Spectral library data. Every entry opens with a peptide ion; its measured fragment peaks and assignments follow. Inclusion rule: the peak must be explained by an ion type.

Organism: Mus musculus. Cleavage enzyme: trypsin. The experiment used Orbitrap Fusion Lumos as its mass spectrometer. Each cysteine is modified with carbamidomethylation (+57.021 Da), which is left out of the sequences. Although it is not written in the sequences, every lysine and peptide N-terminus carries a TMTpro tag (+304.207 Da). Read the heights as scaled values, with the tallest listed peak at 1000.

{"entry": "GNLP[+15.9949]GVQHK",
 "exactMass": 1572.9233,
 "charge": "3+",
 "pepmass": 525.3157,
 "masses": [110.071, 143.081, 171.076, 270.144, 305.214, 350.208, 362.235, 398.203, 448.283, 451.319, 476.278, 535.261, 561.367, 570.367, 588.378, 589.362, 698.425, 699.409, 702.409, 716.436, 731.435, 759.430, 830.504, 858.498, 872.525, 968.547, 985.573, 986.558],
 "heights": [419, 55, 187, 63, 345, 161, 159, 75, 127, 1000, 875, 38, 390, 74, 827, 933, 65, 168, 55, 66, 48, 774, 151, 229, 42, 49, 265, 123],
 "ion": ["imm. H", "internal-P[+15.9949]G-CO", "internal-P[+15.9949]G", "internal-P[+15.9949]GV", "whole tag", "y3-NH3++", "b1", "internal-NLP[+15.9949]G", "a2", "y1", "b2", "internal-P[+15.9949]GVQH", "a3", "y2-H2O", "y2", "b3", "y3-H2O", "y3-NH3", "b4", "y3", "a5", "b5", "a6", "b6", "y5", "b7-H2O", "y6", "b7"]}
Est. probability: 90%